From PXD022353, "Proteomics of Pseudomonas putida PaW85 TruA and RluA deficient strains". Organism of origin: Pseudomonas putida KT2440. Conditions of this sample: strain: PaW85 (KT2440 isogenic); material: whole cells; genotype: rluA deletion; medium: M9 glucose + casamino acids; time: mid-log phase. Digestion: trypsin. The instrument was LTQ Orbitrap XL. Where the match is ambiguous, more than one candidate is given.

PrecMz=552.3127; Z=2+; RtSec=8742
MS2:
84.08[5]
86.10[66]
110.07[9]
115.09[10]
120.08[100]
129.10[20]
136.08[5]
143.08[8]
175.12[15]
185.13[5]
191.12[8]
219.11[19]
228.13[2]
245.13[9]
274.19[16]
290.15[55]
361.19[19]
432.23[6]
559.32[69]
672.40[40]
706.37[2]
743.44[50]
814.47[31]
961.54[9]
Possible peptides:
- AAFAALGVEVR (0.99)
Elemental formula: C50H82N14O14
Calculated mass: 1102.6135 Da
Precursor error: -2.4 ppm
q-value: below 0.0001
Fragment assignments: Imm-F 120.08, y5 559.32, Imm-L/I 86.10, b3 290.15, y7 743.44, y6 672.40, y8 814.47, AF internal 219.11, b4 361.19, y2 274.19, y1 175.12, a2 115.09, y9 961.54, b2 143.08, AF-28 internal 191.12, b5 432.23, AL internal 185.13